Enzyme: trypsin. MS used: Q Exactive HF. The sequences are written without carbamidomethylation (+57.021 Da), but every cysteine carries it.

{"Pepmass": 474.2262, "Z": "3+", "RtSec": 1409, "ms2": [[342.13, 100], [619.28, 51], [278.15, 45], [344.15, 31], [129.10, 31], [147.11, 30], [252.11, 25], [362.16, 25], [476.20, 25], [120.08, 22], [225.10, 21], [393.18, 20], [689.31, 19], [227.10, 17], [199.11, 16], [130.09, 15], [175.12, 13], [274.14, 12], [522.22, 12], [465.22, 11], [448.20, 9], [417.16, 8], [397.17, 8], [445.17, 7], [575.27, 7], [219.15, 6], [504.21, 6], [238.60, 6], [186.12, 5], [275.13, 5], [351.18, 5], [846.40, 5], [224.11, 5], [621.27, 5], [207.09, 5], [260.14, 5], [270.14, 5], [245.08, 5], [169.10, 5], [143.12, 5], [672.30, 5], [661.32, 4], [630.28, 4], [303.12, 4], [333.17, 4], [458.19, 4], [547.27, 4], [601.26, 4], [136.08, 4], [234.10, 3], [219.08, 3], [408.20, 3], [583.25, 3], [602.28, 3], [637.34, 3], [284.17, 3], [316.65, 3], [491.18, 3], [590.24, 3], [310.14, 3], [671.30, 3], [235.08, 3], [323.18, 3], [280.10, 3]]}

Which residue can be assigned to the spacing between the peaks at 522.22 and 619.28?
The residue matching the gap of 97.06 is proline (P), residue mass 97.05.

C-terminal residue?
Lysine, K.

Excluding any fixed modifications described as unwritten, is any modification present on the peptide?
Negative.

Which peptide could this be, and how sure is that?
- SHHNVGGLPEDMK (secure)

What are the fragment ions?
129.10: y1-H2O, 130.09: y1-NH3, 147.11: y1, 199.11: int PE-CO, 207.09: b2-H2O, 224.11: int HN-CO, 225.10: b2, 227.10: int PE, 238.60: b4++, 245.08: int ED, 252.11: int HN, 260.14: y2-H2O, 275.13: int HH, 278.15: y2, 310.14: y5++, 316.65: b6++, 342.13: int PED, 344.15: b3-H2O, 351.18: int HNV, 362.16: b3, 393.18: y3, 408.20: int HNVG, 448.20: a4, 458.19: b4-H2O, 476.20: b4, 504.21: y4-H2O, 522.22: y4, 547.27: a5, 575.27: b5, 601.26: y5-H2O, 619.28: y5, 661.32: a7, 671.30: b7-H2O, 689.31: b7, 846.40: y8

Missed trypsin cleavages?
It has none.

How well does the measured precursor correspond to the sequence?
From the calculated m/z, 474.2261, an error of +0.2 ppm follows.

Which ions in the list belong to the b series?
b2, b3, b4, b5, b6 and b7.